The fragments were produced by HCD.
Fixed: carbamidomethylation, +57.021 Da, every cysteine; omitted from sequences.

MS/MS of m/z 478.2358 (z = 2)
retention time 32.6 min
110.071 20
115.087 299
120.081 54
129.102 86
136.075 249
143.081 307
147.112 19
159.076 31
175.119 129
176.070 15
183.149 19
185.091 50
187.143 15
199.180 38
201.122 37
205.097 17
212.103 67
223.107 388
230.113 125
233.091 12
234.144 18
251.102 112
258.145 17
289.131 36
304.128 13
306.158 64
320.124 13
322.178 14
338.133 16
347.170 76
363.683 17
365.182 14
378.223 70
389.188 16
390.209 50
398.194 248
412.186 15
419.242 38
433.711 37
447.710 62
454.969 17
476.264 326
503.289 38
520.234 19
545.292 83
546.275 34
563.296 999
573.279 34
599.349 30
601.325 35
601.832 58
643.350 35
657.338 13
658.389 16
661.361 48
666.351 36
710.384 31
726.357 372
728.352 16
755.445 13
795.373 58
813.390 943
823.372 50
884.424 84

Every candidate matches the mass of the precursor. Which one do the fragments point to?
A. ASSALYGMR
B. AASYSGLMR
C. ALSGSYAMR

Candidate B. Number of matched b and y ions: 4 for A, 11 for B and 3 for C.

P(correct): 0.99
Interpreted peaks:
| m/z | ion |
|---|---|
| 563.296 | y5 |
| 813.390 | y7 |
| 223.107 | SY-CO internal |
| 726.357 | y6 |
| 476.264 | y4 |
| 143.081 | b2 |
| 115.087 | a2 |
| 136.075 | imm(Y) |
| 398.194 | y7-H2O(2+) |
| 175.119 | y1 |
| 230.113 | b3 |
| 251.102 | SY internal |
| 884.424 | y8 |
| 212.103 | b3-H2O |
| 306.158 | y2 |
| 795.373 | y7-H2O |
| 419.242 | y3 |
| 433.711 | y8-H2O(2+) |
| 289.131 | y2-NH3 |
| 159.076 | AS internal |
| 363.683 | y6(2+) |
| 258.145 | SGL internal |
| 338.133 | SYS internal |
| 320.124 | SYS-H2O internal |
| 233.091 | SY-H2O internal |